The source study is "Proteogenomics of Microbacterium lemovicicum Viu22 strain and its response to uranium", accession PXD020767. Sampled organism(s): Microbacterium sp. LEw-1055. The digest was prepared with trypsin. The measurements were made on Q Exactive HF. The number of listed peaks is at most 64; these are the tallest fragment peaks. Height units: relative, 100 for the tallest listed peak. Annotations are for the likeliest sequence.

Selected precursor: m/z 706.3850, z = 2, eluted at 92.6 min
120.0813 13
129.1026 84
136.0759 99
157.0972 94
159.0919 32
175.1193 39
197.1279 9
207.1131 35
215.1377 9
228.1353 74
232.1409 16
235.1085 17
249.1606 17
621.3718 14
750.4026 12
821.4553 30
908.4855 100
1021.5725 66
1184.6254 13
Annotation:
a2: 129.10
imm Y: 136.08
b2: 157.10
y1: 175.12
int. AY-28: 207.11
b3: 228.14
y2: 232.14
int. AY: 235.11
y5: 621.37
y7: 821.46
y8: 908.49
y9: 1021.57
y10: 1184.63
Rank 1: GVAYLSAEYLLGR 99%
Share of listed intensity explained: 88%
Bonds covered: 8 of 12
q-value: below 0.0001
Order not shown by the fragments: G1-V2, A7-E8, Y9-L11